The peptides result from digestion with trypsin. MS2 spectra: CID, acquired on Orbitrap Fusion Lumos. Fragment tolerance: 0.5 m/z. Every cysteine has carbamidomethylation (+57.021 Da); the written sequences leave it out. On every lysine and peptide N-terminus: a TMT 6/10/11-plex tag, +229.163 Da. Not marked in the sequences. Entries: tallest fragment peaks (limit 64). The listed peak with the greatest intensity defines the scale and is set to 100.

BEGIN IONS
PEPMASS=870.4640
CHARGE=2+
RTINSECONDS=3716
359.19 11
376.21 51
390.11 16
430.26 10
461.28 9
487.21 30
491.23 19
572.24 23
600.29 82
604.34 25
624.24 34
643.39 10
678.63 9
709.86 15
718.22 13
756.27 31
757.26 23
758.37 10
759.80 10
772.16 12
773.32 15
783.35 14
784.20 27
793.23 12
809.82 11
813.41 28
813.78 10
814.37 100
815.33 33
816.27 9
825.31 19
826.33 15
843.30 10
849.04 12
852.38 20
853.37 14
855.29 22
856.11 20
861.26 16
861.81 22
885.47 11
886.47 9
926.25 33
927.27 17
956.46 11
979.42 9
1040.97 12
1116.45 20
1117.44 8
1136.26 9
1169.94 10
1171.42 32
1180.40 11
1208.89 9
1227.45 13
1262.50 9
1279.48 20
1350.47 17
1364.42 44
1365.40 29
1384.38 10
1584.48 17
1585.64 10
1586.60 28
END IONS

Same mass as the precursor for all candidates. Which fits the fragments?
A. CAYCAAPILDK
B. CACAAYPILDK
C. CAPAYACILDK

Best fit: A

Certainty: very strong, 99%
Labelled peaks: y1-NH3 = 359.19, y1 = 376.21, b1 = 390.11, b2 = 461.28, y2 = 491.23, y3 = 604.34, b3 = 624.24, a4 = 756.27, b4 = 784.20, y5 = 814.37, y5 isotope = 815.33, b5 = 855.29, precursor-H2O++ = 861.26, y6 = 885.47, b6 = 926.25, b6 isotope = 927.27, y7 = 956.46, y8 = 1116.45, y8 isotope = 1117.44, b8 = 1136.26, y9-NH3 = 1262.50, y9 = 1279.48, y10 = 1350.47, b10 = 1364.42, b10 isotope = 1365.40